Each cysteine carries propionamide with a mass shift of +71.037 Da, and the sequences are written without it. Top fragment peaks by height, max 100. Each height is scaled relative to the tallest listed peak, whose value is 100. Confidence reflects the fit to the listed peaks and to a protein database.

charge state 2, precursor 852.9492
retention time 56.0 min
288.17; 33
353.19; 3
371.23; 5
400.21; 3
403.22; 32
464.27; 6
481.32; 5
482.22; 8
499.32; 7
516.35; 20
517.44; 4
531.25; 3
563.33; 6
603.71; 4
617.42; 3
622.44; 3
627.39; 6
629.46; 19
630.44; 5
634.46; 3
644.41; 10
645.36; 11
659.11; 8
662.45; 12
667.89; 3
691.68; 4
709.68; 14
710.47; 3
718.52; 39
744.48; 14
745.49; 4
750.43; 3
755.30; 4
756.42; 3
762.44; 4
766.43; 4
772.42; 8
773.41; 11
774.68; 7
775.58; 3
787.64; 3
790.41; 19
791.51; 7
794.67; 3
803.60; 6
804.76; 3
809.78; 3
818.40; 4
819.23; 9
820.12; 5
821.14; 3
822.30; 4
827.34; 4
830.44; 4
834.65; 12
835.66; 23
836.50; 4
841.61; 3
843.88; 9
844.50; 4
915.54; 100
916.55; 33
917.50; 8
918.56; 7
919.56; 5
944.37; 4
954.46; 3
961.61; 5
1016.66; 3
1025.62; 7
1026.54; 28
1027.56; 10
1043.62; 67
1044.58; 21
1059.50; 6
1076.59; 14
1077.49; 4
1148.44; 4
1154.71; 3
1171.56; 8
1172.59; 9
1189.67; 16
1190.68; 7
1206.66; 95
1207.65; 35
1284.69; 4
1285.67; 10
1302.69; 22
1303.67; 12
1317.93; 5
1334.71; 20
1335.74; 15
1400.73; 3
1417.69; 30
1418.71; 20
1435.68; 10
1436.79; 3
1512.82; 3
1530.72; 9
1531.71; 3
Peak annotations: 915.54 -> y8; 1206.66 -> y10; 1043.62 -> y9; 718.52 -> y12++; 1207.65 -> y10 13C; 288.17 -> y2; 916.55 -> y8 13C; 403.22 -> y3; 1417.69 -> b13; 1026.54 -> y9-NH3; 1302.69 -> b12; 1044.58 -> y9 13C; 516.35 -> y4; 1334.71 -> y11; 790.41 -> b7; 629.46 -> y5; 1189.67 -> b11; 1335.74 -> y11 13C; 1076.59 -> b10; 744.48 -> y6; 1303.67 -> b12 13C; 662.45 -> b6; 645.36 -> b6-NH3; 773.41 -> b7-NH3; 1285.67 -> b12-NH3; 1435.68 -> y12; 644.41 -> b6-H2O; 1027.56 -> y9-NH3 13C; 1530.72 -> b14; 1172.59 -> b11-NH3; 843.88 -> p-H2O++; 1171.56 -> b11-H2O; 772.42 -> b7-H2O; 482.22 -> b5-NH3; 1190.68 -> b11 13C; 791.51 -> b7 13C; 1025.62 -> y9-H2O; 803.60 -> y14++; 1059.50 -> b10-NH3; 630.44 -> y5 13C; 371.23 -> b4; 481.32 -> b5-H2O; 961.61 -> b9; 762.44 -> a7; 830.44 -> b8-NH3; 1284.69 -> b12-H2O; 745.49 -> y6 13C; 1077.49 -> b10 13C; 517.44 -> y4 13C; 1400.73 -> b13-NH3; 1531.71 -> b14 13C; 634.46 -> a6; 353.19 -> b4-H2O; 1436.79 -> y12 13C; 667.89 -> y11++; 1512.82 -> b14-H2O
Top candidate: VGITQYQGNDLIDLR
Conf.: near certain
Alternative assignments: n/a
Molecular formula: C74H121N21O25 | Cleavages seen: 12 of 14 | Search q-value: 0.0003

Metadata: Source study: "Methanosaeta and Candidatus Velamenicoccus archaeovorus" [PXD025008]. Recorded for this sample: run type: fraction series; organism: Methanosaeta and Candidatus Velamenicoccus archaeovorus (enrichment culture); material: cells; medium: methanogenic medium with limonene as carbon source; extract: 10 000 S pellet (10kS cells); fraction: gel slice 10. For digestion, trypsin was used. Data were collected with CID fragmentation on LTQ Orbitrap Velos. The fragment scans are low resolution (about ±0.5 m/z).